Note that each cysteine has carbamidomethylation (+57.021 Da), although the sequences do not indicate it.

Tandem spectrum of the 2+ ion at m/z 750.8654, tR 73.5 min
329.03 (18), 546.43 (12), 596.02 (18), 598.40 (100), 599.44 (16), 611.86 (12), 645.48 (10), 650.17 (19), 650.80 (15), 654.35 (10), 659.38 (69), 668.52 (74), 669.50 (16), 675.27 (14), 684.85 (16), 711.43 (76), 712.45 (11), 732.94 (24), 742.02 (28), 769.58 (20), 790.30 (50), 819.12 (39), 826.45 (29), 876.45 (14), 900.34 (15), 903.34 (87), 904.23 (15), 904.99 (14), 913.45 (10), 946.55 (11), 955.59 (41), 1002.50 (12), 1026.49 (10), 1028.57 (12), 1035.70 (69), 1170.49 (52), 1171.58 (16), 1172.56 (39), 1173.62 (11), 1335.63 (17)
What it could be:
1. KTTPAVLDSDGSYF [near certain, 99%]
PTMs: none
Error: +1.2 ppm
Matched intensity: 60%
Precursor neutral mass: 1499.716 Da
Residues whose order the peaks leave open: K1-T3, P4-A5, G11-S12
What each peak is: 598.40 b6+; 903.34 y8+; 711.43 b7+; 668.52 b13++; 1170.49 y11+; 790.30 y7+; 1172.56 b12+; 826.45 b8+; 742.02 parent-H2O++; 329.03 y2+; 1335.63 b13+; 599.44 b6+ iso1; 1171.58 y11+ iso1; 904.23 y8+ iso1; 675.27 y6+; 1028.57 b10+; 1002.50 y9+; 1173.62 b12+ iso1; 712.45 b7+ iso1; 913.45 b9+

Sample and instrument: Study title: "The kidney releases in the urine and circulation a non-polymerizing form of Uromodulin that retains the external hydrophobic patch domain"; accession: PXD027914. Organism: Homo sapiens. Sample conditions: method: Orbitrap Fusion Lumos, chymotrypsin digest, CID. Cleavage enzyme: chymotrypsin. Fragmentation type: CID. The fragment scans are low resolution (about ±0.5 m/z).